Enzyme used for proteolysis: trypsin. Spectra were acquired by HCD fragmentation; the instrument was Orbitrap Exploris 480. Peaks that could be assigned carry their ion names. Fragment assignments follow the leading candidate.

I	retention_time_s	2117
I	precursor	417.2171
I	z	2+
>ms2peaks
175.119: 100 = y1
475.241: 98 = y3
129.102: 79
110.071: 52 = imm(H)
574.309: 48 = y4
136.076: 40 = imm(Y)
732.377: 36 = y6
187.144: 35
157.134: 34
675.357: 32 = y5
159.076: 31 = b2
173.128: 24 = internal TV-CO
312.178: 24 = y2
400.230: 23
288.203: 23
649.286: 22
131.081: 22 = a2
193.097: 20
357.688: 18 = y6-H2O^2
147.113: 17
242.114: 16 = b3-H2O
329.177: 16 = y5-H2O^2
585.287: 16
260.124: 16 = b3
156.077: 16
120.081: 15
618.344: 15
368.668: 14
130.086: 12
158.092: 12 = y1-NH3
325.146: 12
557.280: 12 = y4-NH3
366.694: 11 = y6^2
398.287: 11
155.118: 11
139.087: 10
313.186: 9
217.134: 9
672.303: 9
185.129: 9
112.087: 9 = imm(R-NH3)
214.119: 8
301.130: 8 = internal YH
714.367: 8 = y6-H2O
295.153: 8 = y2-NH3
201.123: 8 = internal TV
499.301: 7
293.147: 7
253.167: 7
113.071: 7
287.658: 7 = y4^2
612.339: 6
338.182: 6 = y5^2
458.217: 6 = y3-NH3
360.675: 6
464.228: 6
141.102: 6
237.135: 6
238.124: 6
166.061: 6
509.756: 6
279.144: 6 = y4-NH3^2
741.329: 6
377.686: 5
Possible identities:
#1 TGTVYHR, 99%
Modified residues: none
Elemental formula: C36H56N12O11
Theoretical neutral mass: 832.4192 Da
Precursor mass error: +0.6 ppm
Share of listed intensity explained: 56%
Bond coverage: 6 of 6
Measured neutral mass: 832.420 Da
Peptide ends: one end was not made by the enzyme
Order taken from the database: none